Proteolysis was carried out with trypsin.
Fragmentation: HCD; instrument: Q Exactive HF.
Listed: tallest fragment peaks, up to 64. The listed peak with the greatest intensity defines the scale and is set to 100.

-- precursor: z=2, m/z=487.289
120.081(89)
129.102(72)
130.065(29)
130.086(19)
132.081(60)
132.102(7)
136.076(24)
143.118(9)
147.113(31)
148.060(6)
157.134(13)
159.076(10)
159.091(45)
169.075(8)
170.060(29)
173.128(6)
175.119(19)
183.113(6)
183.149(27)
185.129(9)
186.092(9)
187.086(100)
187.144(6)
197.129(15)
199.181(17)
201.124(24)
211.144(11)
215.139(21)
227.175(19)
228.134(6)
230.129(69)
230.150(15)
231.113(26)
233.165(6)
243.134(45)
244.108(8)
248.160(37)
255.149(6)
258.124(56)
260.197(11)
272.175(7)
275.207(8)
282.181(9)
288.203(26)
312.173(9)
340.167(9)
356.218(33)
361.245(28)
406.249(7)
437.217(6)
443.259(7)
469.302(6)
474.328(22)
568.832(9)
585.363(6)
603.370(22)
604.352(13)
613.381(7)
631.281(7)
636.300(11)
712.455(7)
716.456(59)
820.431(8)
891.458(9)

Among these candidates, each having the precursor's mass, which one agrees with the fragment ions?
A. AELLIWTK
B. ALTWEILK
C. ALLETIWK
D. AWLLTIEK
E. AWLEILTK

Final answer: E, AWLEILTK. Counting the matched b and y ions gives 2 for A, 3 for B, 2 for C, 4 for D and 7 for E.

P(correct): 0.99
Fragment ions:
- 129.102: y_1-H2O
- 230.129: a_2
- 716.456: y_6
- 258.124: b_2
- 159.091: W immonium
- 248.160: y_2
- 356.218: int LEI
- 147.113: y_1
- 361.245: y_3
- 603.370: y_5
- 474.328: y_4
- 130.086: y_1-NH3
- 230.150: y_2-H2O
- 443.259: y_7-NH3²⁺
- 585.363: y_5-H2O
- 469.302: int LEIL